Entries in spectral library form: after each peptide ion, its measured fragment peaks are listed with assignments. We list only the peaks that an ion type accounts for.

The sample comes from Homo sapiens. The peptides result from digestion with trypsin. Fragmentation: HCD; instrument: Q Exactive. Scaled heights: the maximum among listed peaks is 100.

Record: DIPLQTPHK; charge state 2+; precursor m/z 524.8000
- 74.061:6 immonium T
- 84.045:8 immonium Q-NH3
- 84.082:22 immonium K-NH3
- 86.097:100 immonium L/I
- 88.041:4 a1
- 101.072:9 immonium Q
- 110.073:21 immonium H
- 129.104:22 y1-H2O
- 130.088:7 y1-NH3
- 147.115:14 y1
- 171.114:5 internal TP-CO
- 183.151:18 internal IP-CO
- 199.110:7 internal TP
- 201.126:53 a2
- 211.147:9 internal IP
- 229.117:6 b2
- 235.122:4 internal PH
- 284.171:5 y2
- 339.204:4 internal PLQ
- 363.218:3 y3-H2O
- 381.230:12 y3
- 401.740:6 y7-H2O(2+)
- 402.235:4 y7-NH3(2+)
- 410.742:42 y7(2+)
- 482.272:5 y4
- 593.310:5 y5-NH3
- 610.337:11 y5
- 723.421:9 y6
- 802.459:3 y7-H2O
- 820.477:24 y7
Reliability: confident, 99%

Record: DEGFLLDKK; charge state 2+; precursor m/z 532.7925
- 84.045:11 immonium E-H2O
- 84.082:29 immonium K-NH3
- 86.097:100 immonium L/I
- 88.040:12 a1
- 102.056:14 immonium E
- 120.082:24 immonium F
- 129.104:42 y1-H2O
- 130.088:9 y1-NH3
- 147.115:26 y1
- 217.085:47 a2
- 245.080:27 b2
- 275.212:22 y2
- 302.101:20 b3
- 342.210:3 internal LLD
- 390.243:9 y3
- 410.751:5 y7(2+)
- 447.232:4 internal EGFL
- 449.181:5 b4
- 466.276:7 y8-H2O(2+)
- 475.274:4 y8(2+)
- 503.331:12 y4
- 524.273:6 prec-NH3(2+)
- 616.413:14 y5
- 675.346:4 b6
- 820.500:26 y7
Reliability: confident, 99%

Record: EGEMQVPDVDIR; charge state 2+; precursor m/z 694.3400
- 101.073:9 immonium Q
- 102.056:13 a1
- 104.054:11 immonium M
- 159.076:16 a2
- 169.063:5 b2-H2O
- 175.121:28 y1
- 187.074:7 b2
- 288.206:80 y2
- 298.106:15 b3-H2O
- 316.117:19 b3
- 403.233:6 y3
- 427.186:9 internal PDVD
- 557.204:8 b5-H2O
- 575.224:6 b5
- 714.387:100 y6
- 813.456:29 y7
- 924.483:9 y8-NH3
- 941.514:13 y8
- 1072.554:8 y9
Reliability: confident, 99%

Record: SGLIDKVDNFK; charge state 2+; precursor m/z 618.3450
- 86.097:100 immonium L/I
- 87.056:5 immonium N
- 120.082:49 immonium F
- 129.104:58 y1-H2O
- 130.088:13 y1-NH3
- 145.063:5 b2
- 147.115:24 y1
- 258.149:30 b3
- 294.184:6 y2
- 408.231:8 y3
- 433.222:4 y7(2+)
- 489.768:10 y8(2+)
- 523.255:7 y4
- 545.290:6 b10(2+)
- 546.311:16 y9(2+)
- 622.331:8 y5
- 750.425:10 y6
- 828.450:6 b8
- 848.422:5 y7-NH3
- 865.448:26 y7
- 942.499:4 b9
- 978.536:13 y8
Reliability: confident, 99%

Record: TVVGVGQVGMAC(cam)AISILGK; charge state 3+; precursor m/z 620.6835
- 129.103:47 y1-H2O
- 130.089:24 y1-NH3
- 133.045:17 immonium C(cam)
- 147.115:59 y1
- 173.131:100 a2
- 201.125:71 b2
- 204.137:36 y2
- 285.161:11 internal VGQ
- 317.223:37 y3
- 357.223:11 b4
- 495.302:10 b6-H2O
- 517.340:56 y5
- 623.361:12 b7-H2O
- 630.425:32 y6
- 641.359:19 b7
- 701.478:39 y7
- 779.461:12 b9-H2O
- 797.465:30 b9
- 861.500:51 y8
- 932.536:46 y9
- 1120.605:48 y11
- 1142.528:18 b12-NH3
Reliability: confident, 99%